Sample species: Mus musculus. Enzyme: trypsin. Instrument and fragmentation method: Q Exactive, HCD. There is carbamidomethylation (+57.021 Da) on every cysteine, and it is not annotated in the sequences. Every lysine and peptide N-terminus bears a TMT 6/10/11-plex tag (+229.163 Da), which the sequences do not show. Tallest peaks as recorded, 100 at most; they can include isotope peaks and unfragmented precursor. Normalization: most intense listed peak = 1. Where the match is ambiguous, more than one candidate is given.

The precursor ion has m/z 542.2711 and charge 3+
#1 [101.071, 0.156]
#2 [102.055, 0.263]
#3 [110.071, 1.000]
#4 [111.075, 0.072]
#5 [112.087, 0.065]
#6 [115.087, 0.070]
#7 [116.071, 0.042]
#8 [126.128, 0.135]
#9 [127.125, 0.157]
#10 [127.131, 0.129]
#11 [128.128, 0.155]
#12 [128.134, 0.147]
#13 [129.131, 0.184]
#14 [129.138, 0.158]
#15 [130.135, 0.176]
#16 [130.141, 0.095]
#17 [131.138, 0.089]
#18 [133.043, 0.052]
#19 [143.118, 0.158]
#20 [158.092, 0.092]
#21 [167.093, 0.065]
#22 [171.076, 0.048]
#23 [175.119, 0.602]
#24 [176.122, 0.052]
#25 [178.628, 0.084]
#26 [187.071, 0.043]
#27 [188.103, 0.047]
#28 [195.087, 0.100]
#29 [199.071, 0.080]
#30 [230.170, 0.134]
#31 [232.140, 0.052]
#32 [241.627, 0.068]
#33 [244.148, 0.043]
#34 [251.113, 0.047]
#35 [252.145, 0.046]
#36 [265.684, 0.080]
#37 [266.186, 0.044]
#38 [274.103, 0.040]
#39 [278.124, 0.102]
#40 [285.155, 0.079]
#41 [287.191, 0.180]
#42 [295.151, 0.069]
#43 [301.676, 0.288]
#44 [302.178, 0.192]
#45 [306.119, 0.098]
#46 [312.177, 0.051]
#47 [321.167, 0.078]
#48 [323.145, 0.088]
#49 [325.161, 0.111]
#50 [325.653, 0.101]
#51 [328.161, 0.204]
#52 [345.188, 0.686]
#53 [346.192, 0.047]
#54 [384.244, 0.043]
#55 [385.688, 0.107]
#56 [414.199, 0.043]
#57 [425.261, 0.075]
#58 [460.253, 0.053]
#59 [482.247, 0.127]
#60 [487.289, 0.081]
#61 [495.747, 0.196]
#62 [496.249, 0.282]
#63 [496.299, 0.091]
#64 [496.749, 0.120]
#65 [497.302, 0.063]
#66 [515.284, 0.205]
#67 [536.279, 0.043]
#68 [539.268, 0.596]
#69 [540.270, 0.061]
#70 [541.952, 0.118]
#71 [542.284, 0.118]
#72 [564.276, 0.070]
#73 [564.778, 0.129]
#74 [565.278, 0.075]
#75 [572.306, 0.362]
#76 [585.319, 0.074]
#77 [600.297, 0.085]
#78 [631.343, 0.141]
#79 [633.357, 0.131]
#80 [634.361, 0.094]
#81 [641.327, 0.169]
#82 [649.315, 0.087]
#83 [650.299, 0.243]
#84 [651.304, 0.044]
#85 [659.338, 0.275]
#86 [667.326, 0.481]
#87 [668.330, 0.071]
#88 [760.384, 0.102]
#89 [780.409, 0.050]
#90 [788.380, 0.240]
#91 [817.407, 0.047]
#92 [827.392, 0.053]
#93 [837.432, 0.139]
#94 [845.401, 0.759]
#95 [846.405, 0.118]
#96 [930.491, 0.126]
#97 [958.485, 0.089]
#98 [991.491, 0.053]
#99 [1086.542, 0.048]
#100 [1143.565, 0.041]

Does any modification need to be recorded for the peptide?
Yes (oxidation on P12).

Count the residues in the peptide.
Residue count: 14.

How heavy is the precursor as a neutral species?
Using (m/z − 1.00728) × 3, the mass is 1623.791 Da.

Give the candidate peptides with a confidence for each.
GPMGSEGIQGHP(+15.99)GR
Reliability: 90%

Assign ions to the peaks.
imm H = 110.071 | b7 = 845.401 | y3 = 345.188 | y1 = 175.119 | y5 = 539.268 | y6 = 667.326 | b4 = 572.306 | b5 = 659.338 | imm E = 102.055 | y6-NH3 = 650.299 | b6 = 788.380 | b3 = 515.284 | y3-NH3 = 328.161 | tag reporter = 129.131 | b1 = 287.191 | tag reporter = 130.135 | b5-H2O = 641.327 | tag reporter = 129.138 | tag reporter = 127.125 | imm Q = 101.071 | tag reporter = 128.128 | tag reporter = 128.134 | a5 = 631.343 | y8 = 837.432 | tag reporter = 126.128 | intact tag = 230.170 | tag reporter = 127.131 | y4 = 482.247 | a8 = 930.491 | b7 13C = 846.405 | a6 = 760.384 | y6-NH3^2 = 325.653 | GH internal = 195.087 | tag reporter = 130.141 | y1-NH3 = 158.092 | tag reporter = 131.138 | b8 = 958.485 | QGH internal = 323.145 | a3 = 487.289 | imm H 13C = 111.075 | y6 13C = 668.330 | y4^2 = 241.627 | GH-CO internal = 167.093 | imm R-NH3 = 112.087 | y5 13C = 540.270 | b7-H2O = 827.392 | y1 13C = 176.122 | y2 = 232.140 | y7 = 780.409 | P(+15.99)G internal = 171.076 | b9 = 1086.542 | a7 = 817.407 | y3 13C = 346.192 | HP(+15.99) internal = 251.113 | y6-NH3 13C = 651.304 | b2 = 384.244 | EG internal = 187.071 | b10 = 1143.565 | GSE internal = 274.103

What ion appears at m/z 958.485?
The signal at m/z 958.485 corresponds to b8, namely the first 8 residues (GPMGSEGI), charge 1+.